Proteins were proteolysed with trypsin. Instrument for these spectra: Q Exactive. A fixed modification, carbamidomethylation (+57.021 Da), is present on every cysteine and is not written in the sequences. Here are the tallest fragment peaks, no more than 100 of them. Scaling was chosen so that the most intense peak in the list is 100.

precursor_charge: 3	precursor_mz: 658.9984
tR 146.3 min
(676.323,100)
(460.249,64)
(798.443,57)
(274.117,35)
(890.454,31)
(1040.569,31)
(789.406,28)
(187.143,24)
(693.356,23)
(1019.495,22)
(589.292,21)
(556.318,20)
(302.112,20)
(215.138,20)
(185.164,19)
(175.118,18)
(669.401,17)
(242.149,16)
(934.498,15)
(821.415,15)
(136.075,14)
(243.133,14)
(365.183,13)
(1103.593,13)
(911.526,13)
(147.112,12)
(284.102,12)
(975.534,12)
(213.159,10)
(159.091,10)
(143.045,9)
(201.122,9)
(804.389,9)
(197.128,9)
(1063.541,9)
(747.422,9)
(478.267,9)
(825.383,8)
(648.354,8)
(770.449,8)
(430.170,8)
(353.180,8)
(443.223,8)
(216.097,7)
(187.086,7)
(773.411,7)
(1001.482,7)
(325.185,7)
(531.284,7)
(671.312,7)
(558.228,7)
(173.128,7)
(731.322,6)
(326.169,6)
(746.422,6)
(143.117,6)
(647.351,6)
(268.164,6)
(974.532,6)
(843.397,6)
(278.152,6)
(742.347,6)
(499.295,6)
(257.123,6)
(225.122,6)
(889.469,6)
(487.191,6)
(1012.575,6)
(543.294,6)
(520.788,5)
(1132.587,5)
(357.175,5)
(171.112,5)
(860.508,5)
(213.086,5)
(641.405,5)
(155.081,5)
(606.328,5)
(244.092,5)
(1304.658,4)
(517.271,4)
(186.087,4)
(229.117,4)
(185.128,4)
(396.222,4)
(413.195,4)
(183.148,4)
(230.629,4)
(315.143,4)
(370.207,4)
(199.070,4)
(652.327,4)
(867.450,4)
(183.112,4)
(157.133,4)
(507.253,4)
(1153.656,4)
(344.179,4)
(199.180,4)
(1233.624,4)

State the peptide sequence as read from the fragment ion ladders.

Taking the precursor at m/z 658.9984 with its charge of 3+, we get a neutral mass of 1973.973 Da.

y ions, from the C-terminus, starting at water plus a proton (19.018):
y1 175.118: +156.100 = R
y 460.249: +285.131 = maybe E + R, or V + W; order not shown
y 589.292: +129.043 = E
y 676.323: +87.031 = S
y 789.406: +113.083 = L/I
y 890.454: +101.048 = T
y 1019.495: +129.041 = E
y 1132.587: +113.092 = L/I
y 1233.624: +101.037 = T
y 1304.658: +71.034 = A
From the last y ion to the intact peptide (MH+): 670.32 = a stretch that the mass alone does not identify

b-ion series, N-terminus onward, starting at 1.007 (a proton):
b2 302.112: +301.105 = maybe D + W; order not shown
b3 430.170: +128.058 = Q
b4 487.191: +57.021 = G
b5 558.228: +71.037 = A
b6 671.312: +113.084 = L/I
b7 742.347: +71.035 = A
b8 843.397: +101.050 = T

That gives (301.105 Da)QGALATLETLSE(285.131 Da)R; these steps do not settle the rest. L is written for L/I.

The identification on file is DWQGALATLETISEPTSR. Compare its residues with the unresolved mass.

301.105 Da is DW, whose residues add up to 301.106.
285.131 Da is PTS, whose residues add up to 285.132.
Peptide mass: 1973.969 Da (calculated).

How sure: near certain
Fragment matches: imm(W) at 159.091 | y1 at 175.118 | y4++ at 230.629 | int GAL at 242.149 | int QGA at 257.123 | a2 at 274.117 | b2-H2O at 284.102 | b2 at 302.112 | int TLE-H2O at 326.169 | int TLE at 344.179 | int QGAL at 370.207 | b3 at 430.170 | y4-NH3 at 443.223 | y4 at 460.249 | b4 at 487.191 | b5 at 558.228 | y5 at 589.292 | b6 at 671.312 | y6 at 676.323 | b7 at 742.347 | y15++ at 773.411 | y7 at 789.406 | b8-H2O at 825.383 | b8 at 843.397 | y8 at 890.454 | y9-H2O at 1001.482 | y9 at 1019.495 | y10 at 1132.587 | y11 at 1233.624 | y12 at 1304.658